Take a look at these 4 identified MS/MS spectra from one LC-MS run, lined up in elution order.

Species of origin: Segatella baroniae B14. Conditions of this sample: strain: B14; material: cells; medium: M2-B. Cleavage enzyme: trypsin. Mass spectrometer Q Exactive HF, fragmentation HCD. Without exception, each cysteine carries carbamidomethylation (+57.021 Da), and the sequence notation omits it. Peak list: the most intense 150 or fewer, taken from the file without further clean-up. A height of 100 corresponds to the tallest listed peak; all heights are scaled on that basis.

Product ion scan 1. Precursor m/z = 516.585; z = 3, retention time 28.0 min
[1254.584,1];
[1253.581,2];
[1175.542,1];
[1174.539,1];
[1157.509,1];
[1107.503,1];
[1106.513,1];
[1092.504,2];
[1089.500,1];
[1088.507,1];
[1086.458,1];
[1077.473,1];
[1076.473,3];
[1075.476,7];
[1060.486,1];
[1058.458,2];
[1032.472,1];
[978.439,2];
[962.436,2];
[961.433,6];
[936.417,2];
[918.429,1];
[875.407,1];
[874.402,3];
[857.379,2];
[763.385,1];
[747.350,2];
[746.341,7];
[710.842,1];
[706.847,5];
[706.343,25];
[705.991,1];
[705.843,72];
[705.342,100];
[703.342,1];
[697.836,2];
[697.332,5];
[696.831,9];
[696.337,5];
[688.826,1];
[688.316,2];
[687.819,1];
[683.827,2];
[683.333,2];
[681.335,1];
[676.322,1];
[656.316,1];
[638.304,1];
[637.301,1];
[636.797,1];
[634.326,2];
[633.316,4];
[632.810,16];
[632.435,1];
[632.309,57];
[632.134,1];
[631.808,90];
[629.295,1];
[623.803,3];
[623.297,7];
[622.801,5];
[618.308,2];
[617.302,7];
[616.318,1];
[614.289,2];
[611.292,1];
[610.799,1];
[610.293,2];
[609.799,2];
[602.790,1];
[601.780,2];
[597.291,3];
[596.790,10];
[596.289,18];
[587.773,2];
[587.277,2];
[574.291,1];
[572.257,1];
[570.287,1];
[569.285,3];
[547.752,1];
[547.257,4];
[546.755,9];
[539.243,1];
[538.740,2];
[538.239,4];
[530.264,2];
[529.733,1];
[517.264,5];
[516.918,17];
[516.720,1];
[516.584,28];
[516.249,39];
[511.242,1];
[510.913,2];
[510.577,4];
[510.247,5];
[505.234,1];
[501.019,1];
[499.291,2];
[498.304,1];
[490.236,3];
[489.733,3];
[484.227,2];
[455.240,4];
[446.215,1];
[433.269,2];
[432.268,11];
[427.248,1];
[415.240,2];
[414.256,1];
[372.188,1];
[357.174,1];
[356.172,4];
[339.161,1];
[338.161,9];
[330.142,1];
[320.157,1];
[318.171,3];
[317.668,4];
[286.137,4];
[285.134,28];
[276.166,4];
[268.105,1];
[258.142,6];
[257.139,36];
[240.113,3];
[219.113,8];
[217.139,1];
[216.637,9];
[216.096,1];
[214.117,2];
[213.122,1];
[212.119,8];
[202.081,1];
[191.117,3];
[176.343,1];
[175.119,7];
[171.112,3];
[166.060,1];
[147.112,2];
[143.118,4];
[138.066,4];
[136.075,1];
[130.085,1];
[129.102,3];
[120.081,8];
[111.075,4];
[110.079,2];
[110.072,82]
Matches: {"HFAVNSQESDRTR isolated at M+1": 0.99}
PTMs: none | Calculated mass: 1545.7284 Da | Species: Segatella baroniae
Peaks accounted for: 175.119 [y1]; 276.166 [y2]; 432.268 [y3]; 216.637 [y3++]; 317.668 [y5++]; 446.215 [y7++]; 489.733 [y8++]; 1092.504 [y9]; 546.755 [y9++]; 596.289 [y10++]; 631.808 [y11++]; 705.342 [y12++]; 285.134 [b2]; 356.172 [b3]; 455.240 [b4]; 569.285 [b5]; 656.316 [b6]; 414.256 [y3-H2O]; 415.240 [y3-NH3]; 530.264 [y4-NH3]; 616.318 [y5-H2O]; 617.302 [y5-NH3]; 746.341 [y6-NH3]; 874.402 [y7-NH3]; 961.433 [y8-NH3]; 1075.476 [y9-NH3]; 538.239 [y9-NH3++]; 1174.539 [y10-NH3]; 622.801 [y11-H2O++]; 623.297 [y11-NH3++]; 696.337 [y12-H2O++]; 696.831 [y12-NH3++]; 338.161 [b3-H2O]; 638.304 [b6-H2O]; 257.139 [a2]; 427.248 [a4]; 510.247 [parent-H2O+++]; 516.249 [parent+++]; 143.118 [internal AV-CO]; 171.112 [internal AV]; 191.117 [internal FA-CO]; 202.081 [internal NS]; 214.117 [internal VN]; 216.096 [internal SQ]; 219.113 [internal FA]; 330.142 [internal NSQ]; 372.188 [internal AVNS]; 110.072 [imm. H]; 120.081 [imm. F]; 111.075 [imm. H M+1]; 217.139 [y3++ M+1]; 258.142 [a2 M+1]; 286.137 [b2 M+1]; 318.171 [y5++ M+1]; 339.161 [b3-H2O M+1]; 357.174 [b3 M+1]; 433.269 [y3 M+1]; 490.236 [y8++ M+1]; 516.584 [parent+++ M+1]; 516.918 [parent+++ M+2]; 538.740 [y9-NH3++ M+1]; 539.243 [y9-NH3++ M+2]; 547.257 [y9++ M+1]; 570.287 [b5 M+1]; 596.790 [y10++ M+1]; 597.291 [y10++ M+2]; 618.308 [y5-NH3 M+1]; 623.803 [y11-NH3++ M+1]; 632.309 [y11++ M+1]; 632.810 [y11++ M+2]; 633.316 [y11++ M+3]; 697.332 [y12-NH3++ M+1]; 697.836 [y12-NH3++ M+2]; 705.843 [y12++ M+1]; 706.343 [y12++ M+2]; 706.847 [y12++ M+3]; 747.350 [y6-NH3 M+1]; 875.407 [y7-NH3 M+1]; 962.436 [y8-NH3 M+1]; 1076.473 [y9-NH3 M+1]; 1077.473 [y9-NH3 M+2]; 1175.542 [y10-NH3 M+1]

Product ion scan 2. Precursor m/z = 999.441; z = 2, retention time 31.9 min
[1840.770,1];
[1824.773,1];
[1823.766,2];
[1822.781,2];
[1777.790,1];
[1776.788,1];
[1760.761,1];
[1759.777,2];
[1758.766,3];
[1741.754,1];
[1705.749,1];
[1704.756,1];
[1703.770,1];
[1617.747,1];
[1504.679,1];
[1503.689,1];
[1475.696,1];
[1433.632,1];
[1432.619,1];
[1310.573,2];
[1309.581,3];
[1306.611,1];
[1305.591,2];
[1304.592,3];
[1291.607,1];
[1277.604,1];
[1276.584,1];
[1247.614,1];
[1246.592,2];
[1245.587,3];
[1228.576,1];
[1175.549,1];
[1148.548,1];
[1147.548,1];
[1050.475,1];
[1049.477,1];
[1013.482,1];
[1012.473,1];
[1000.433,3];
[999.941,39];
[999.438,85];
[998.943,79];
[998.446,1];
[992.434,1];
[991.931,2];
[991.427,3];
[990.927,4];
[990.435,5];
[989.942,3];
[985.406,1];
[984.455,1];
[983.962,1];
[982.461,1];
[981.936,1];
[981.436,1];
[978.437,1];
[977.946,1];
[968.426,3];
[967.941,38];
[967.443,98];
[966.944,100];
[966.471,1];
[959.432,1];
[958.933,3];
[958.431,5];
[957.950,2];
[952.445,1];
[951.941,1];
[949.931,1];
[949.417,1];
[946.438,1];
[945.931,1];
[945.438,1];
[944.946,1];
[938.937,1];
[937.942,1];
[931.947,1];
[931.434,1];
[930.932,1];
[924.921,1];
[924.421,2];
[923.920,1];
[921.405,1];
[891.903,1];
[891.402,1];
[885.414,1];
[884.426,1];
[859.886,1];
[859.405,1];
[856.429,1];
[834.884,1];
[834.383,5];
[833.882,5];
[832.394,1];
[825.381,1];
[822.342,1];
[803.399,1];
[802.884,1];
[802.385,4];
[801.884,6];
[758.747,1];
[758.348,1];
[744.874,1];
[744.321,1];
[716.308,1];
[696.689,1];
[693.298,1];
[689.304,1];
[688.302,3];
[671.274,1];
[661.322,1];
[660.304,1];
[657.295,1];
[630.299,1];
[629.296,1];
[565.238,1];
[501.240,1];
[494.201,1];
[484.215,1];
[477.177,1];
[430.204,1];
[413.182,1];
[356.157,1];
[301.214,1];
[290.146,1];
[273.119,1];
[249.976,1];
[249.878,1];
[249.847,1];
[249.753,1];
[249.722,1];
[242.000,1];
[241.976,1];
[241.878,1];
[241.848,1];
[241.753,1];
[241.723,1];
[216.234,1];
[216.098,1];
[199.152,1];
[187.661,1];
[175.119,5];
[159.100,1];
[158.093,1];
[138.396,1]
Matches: {"SQDNSRPVQYEQAGM[+15.9949]DR isolated at M+1": 0.90}
PTMs: oxidation on M15 | Calculated mass: 1995.8705 Da | Species: Segatella baroniae
Peaks accounted for: 175.119 [y1]; 290.146 [y2]; 494.201 [y4]; 565.238 [y5]; 693.298 [y6]; 822.342 [y7]; 985.406 [y8]; 1309.581 [y11]; 833.882 [y14++]; 891.402 [y15++]; 216.098 [b2]; 688.302 [b6]; 884.426 [b8]; 1012.473 [b9]; 1175.549 [b10]; 1304.592 [b11]; 1503.689 [b13]; 1822.781 [b16]; 158.093 [y1-NH3]; 273.119 [y2-NH3]; 430.204 [y4-CH4SO]; 477.177 [y4-NH3]; 501.240 [y5-CH4SO]; 629.296 [y6-CH4SO]; 758.348 [y7-CH4SO]; 921.405 [y8-CH4SO]; 1245.587 [y11-CH4SO]; 801.884 [y14-CH4SO++]; 825.381 [y14-NH3++]; 671.274 [b6-NH3]; 1758.766 [b16-CH4SO]; 660.304 [a6]; 856.429 [a8]; 1147.548 [a10]; 1276.584 [a11]; 1475.696 [a13]; 966.944 [parent-CH4SO++]; 989.942 [parent-H2O++]; 990.435 [parent-NH3++]; 998.943 [parent++]; 630.299 [y6-CH4SO M+1]; 689.304 [b6 M+1]; 802.385 [y14-CH4SO++ M+1]; 802.884 [y14-CH4SO++ M+2]; 834.383 [y14++ M+1]; 834.884 [y14++ M+2]; 891.903 [y15++ M+1]; 967.443 [parent-CH4SO++ M+1]; 967.941 [parent-CH4SO++ M+2]; 999.438 [parent++ M+1]; 999.941 [parent++ M+2]; 1013.482 [b9 M+1]; 1148.548 [a10 M+1]; 1246.592 [y11-CH4SO M+1]; 1305.591 [b11 M+1]; 1759.777 [b16-CH4SO M+1]

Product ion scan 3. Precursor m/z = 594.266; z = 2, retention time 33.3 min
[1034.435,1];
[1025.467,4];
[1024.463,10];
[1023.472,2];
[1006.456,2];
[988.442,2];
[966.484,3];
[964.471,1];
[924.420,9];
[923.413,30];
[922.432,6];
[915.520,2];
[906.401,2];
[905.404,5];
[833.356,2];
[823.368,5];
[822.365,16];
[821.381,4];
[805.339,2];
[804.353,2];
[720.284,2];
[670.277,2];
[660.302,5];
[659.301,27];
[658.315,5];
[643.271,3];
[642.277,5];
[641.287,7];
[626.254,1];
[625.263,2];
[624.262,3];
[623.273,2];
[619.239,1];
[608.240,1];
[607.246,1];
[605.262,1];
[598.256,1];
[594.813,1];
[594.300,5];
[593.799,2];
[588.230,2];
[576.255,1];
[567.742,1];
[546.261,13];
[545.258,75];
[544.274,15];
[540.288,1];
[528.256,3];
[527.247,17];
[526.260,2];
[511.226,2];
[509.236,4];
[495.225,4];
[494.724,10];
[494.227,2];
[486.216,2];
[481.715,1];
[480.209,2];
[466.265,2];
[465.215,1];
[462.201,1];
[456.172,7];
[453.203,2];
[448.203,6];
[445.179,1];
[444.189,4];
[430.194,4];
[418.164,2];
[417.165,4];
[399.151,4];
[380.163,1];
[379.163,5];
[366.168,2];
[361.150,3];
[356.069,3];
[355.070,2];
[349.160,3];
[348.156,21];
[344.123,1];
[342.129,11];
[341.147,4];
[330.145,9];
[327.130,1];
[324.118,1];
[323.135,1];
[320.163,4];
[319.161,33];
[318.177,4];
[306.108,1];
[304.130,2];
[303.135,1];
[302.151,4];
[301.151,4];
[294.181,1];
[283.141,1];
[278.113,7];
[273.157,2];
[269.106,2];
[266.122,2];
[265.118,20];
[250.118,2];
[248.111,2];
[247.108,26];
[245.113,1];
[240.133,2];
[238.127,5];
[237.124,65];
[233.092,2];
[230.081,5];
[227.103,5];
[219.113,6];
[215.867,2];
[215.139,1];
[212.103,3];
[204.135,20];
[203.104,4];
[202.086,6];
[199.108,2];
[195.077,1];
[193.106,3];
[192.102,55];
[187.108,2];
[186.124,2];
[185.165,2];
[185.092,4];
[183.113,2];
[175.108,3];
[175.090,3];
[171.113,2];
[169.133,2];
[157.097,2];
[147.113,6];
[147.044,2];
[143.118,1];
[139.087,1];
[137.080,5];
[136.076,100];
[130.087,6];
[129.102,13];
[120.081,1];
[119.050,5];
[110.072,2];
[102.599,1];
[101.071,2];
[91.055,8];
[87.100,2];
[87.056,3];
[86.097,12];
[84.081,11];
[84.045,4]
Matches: {"YTTYNPEN[+0.9840]GK": 0.98}
PTMs: deamidation on N8 | Calculated mass: 1186.5142 Da | Species: Segatella baroniae
Peaks accounted for: 147.113 [y1]; 204.135 [y2]; 319.161 [y3]; 448.203 [y4]; 545.258 [y5]; 659.301 [y6]; 822.365 [y7]; 923.413 [y8]; 1024.463 [y9]; 265.118 [b2]; 366.168 [b3]; 643.271 [b5]; 129.102 [y1-H2O]; 130.087 [y1-NH3]; 186.124 [y2-H2O]; 187.108 [y2-NH3]; 301.151 [y3-H2O]; 430.194 [y4-H2O]; 527.247 [y5-H2O]; 641.287 [y6-H2O]; 642.277 [y6-NH3]; 804.353 [y7-H2O]; 805.339 [y7-NH3]; 905.404 [y8-H2O]; 453.203 [y8-H2O++]; 1006.456 [y9-H2O]; 247.108 [b2-H2O]; 348.156 [b3-H2O]; 237.124 [a2]; 175.108 [internal TT-CO]; 185.092 [internal TT-H2O]; 199.108 [internal PE-CO]; 203.104 [internal TT]; 212.103 [internal NP]; 227.103 [internal PE]; 250.118 [internal YN-CO]; 278.113 [internal YN]; 323.135 [internal NPE-H2O]; 324.118 [internal PEN[+0.9840]-H2O]; 341.147 [internal NPE]; 342.129 [internal PEN[+0.9840]]; 361.150 [internal TYN-H2O]; 379.163 [internal TYN]; 399.151 [internal PEN[+0.9840]G]; 456.172 [internal NPEN[+0.9840]]; 480.209 [internal TTYN]; 84.045 [imm. E-H2O]; 84.081 [imm. K-NH3]; 87.056 [imm. N]; 136.076 [imm. Y]; 137.080 [imm. Y M+1]; 238.127 [a2 M+1]; 248.111 [b2-H2O M+1]; 266.122 [b2 M+1]; 320.163 [y3 M+1]; 349.160 [b3-H2O M+1]; 380.163 [internal TYN M+1]; 546.261 [y5 M+1]; 660.302 [y6 M+1]; 823.368 [y7 M+1]; 906.401 [y8-H2O M+1]; 924.420 [y8 M+1]; 1025.467 [y9 M+1]

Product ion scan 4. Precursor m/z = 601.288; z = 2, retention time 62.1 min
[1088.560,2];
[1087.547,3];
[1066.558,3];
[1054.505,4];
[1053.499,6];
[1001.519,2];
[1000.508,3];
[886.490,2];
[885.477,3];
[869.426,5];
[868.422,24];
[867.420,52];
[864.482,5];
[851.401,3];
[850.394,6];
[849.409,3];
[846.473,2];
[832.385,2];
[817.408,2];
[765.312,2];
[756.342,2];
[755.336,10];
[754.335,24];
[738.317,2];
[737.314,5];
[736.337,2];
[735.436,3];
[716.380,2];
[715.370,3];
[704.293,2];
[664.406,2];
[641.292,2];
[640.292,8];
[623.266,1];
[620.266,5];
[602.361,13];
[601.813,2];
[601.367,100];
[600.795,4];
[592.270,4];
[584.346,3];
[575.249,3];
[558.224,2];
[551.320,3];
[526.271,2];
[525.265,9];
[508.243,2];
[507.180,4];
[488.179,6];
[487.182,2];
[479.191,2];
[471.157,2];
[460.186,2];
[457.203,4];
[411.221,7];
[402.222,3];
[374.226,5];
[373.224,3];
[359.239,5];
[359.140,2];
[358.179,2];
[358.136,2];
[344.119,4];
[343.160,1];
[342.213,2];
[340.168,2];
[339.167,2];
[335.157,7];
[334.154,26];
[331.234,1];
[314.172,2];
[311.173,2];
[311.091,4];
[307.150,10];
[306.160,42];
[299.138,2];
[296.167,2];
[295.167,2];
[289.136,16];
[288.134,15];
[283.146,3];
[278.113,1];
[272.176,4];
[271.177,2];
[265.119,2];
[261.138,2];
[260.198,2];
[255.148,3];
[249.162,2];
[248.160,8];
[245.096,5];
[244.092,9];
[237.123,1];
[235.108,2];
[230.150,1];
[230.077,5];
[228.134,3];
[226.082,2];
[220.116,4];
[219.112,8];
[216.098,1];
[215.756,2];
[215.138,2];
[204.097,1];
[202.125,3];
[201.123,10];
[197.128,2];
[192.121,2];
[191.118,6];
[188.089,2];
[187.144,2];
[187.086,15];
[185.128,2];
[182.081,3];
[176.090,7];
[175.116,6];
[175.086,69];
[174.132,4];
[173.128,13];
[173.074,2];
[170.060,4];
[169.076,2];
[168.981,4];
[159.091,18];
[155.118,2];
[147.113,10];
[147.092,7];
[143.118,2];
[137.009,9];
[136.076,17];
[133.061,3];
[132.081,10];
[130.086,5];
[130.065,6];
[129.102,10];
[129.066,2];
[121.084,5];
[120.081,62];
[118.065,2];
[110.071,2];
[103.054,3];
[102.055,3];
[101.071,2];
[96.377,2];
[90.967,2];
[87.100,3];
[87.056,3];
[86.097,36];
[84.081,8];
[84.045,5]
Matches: {"FWLNDNYTK isolated at M+1": 0.99}
PTMs: none | Calculated mass: 1199.5611 Da | Species: Segatella baroniae
Peaks accounted for: 147.113 [y1]; 248.160 [y2]; 411.221 [y3]; 525.265 [y4]; 640.292 [y5]; 754.335 [y6]; 867.420 [y7]; 1053.499 [y8]; 334.154 [b2]; 129.102 [y1-H2O]; 130.086 [y1-NH3]; 230.150 [y2-H2O]; 508.243 [y4-NH3]; 623.266 [y5-NH3]; 737.314 [y6-NH3]; 849.409 [y7-H2O]; 850.394 [y7-NH3]; 306.160 [a2]; 592.270 [parent-NH3++]; 228.134 [internal LN]; 230.077 [internal ND]; 237.123 [internal YT-CO]; 265.119 [internal YT]; 278.113 [internal NY]; 343.160 [internal LND]; 344.119 [internal NDN]; 457.203 [internal LNDN]; 507.180 [internal NDNY]; 84.081 [imm. K-NH3]; 86.097 [imm. L/I]; 87.056 [imm. N]; 120.081 [imm. F]; 136.076 [imm. Y]; 159.091 [imm. W]; 87.100 [imm. L/I M+1]; 121.084 [imm. F M+1]; 249.162 [y2 M+1]; 335.157 [b2 M+1]; 526.271 [y4 M+1]; 641.292 [y5 M+1]; 738.317 [y6-NH3 M+1]; 755.336 [y6 M+1]; 756.342 [y6 M+2]; 851.401 [y7-NH3 M+1]; 868.422 [y7 M+1]; 869.426 [y7 M+2]; 1054.505 [y8 M+1]